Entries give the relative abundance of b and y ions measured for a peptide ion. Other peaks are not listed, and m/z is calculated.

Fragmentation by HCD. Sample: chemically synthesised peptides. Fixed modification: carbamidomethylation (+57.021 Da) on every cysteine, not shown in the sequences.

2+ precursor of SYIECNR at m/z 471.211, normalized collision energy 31
175.119 3 y1
251.103 30 b2
289.162 2 y2
346.163 5 y5++
364.187 2 b3
449.193 24 y3
578.235 67 y4
691.319 100 y5
854.383 2 y6

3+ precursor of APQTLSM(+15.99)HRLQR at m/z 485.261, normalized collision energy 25
169.097 15 b2
297.156 3 b3
398.203 3 b4
472.248 21 y7++
528.790 23 y8++
579.314 77 y9++
643.343 100 y10++
691.870 10 y11++

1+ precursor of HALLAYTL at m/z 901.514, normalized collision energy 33
209.103 100 b2
233.150 6 y2
322.187 87 b3
396.213 2 y3
435.271 60 b4
506.309 74 b5
669.372 34 b6
693.418 2 y6
770.420 13 b7

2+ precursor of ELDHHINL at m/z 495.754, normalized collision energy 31
132.102 83 y1
243.134 25 b2
246.145 90 y2
373.185 20 b6++
430.206 100 b7++
632.279 85 b5
633.347 22 y5
745.363 40 b6
748.374 52 y6
859.406 22 b7

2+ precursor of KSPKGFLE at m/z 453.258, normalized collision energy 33
148.060 65 y1
216.134 19 b2
261.145 31 y2
313.187 19 b3
323.190 4 b6++
345.695 4 y6++
379.732 6 b7++
441.282 6 b4
465.234 2 y4
498.303 4 b5
593.329 25 y5
645.372 17 b6
690.382 100 y6
758.456 10 b7
777.414 60 y7

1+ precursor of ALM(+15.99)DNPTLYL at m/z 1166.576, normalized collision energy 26
332.164 7 b3
447.191 5 b4
561.234 44 b5
606.350 85 y5
658.286 8 b6
720.393 7 y6
759.334 37 b7
872.418 100 b8
982.455 3 y8
1035.482 59 b9

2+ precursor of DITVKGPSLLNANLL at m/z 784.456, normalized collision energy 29
132.102 4 y1
229.118 44 b2
245.186 42 y2
330.166 53 b3
359.229 11 y3
429.234 20 b4
430.266 4 y4
456.263 8 b9++
512.805 15 b10++
544.309 6 y5
557.329 5 b5
569.827 38 b11++
605.346 84 b12++
614.351 14 b6
619.877 1 y12++
657.393 5 y6
662.367 19 b13++
670.401 3 y13++
711.404 4 b7
718.909 100 b14++
798.436 8 b8
911.520 35 b9
954.562 3 y9
1011.583 7 y10
1024.604 31 b10
1138.647 18 b11
1139.678 20 y11
1209.684 15 b12
1238.747 3 y12
1323.727 24 b13
1339.794 4 y13

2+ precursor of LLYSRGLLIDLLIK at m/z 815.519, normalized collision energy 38
147.113 31 y1
227.175 17 b2
260.197 27 y2
373.281 6 y3
402.242 2 b7++
458.784 3 b8++
486.365 8 y4
515.326 2 b9++
572.840 11 b10++
601.392 2 y5
629.382 1 b11++
633.372 4 b5
690.393 3 b6
714.476 1 y6
803.477 11 b7
916.561 14 b8
1029.646 5 b9
1144.672 100 b10
1257.757 31 b11
1370.841 22 b12
1483.925 3 b13

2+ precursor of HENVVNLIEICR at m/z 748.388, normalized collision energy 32
175.119 12 y1
267.109 96 b2
335.150 8 y2
381.152 27 b3
403.711 2 b7++
448.234 18 y3
480.220 37 b4
577.276 16 y4
579.289 18 b5
690.360 22 y5
693.331 7 b6
803.444 17 y6
806.416 8 b7
917.487 54 y7
919.500 5 b8
1016.556 68 y8
1048.542 5 b9
1115.624 25 y9
1161.626 2 b10
1229.667 100 y10
1358.710 46 y11

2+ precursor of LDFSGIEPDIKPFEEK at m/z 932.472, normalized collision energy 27
147.113 5 y1
229.118 10 b2
276.155 12 y2
376.187 8 b3
463.219 6 b4
520.240 26 b5
551.793 7 y9++
616.314 5 y10++
633.324 21 b6
649.319 71 y5
672.856 2 y11++
701.367 13 y12++
744.883 17 y13++
762.367 27 b7
777.414 18 y6
818.417 33 y14++
859.420 3 b8
875.930 7 y15++
890.498 27 y7
974.447 8 b9
1005.525 4 y8
1087.531 7 b10
1102.578 100 y9
1215.626 4 b11
1231.620 42 y10
1344.705 7 y11
1401.726 12 y12
1488.758 7 y13
1588.789 3 b14
1717.832 1 b15

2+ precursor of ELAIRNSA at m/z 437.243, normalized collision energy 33
177.087 5 y2
243.134 7 b2
291.130 2 y3
314.171 1 b3
316.180 1 y6++
447.231 41 y4
560.315 43 y5
631.352 100 y6
744.436 5 y7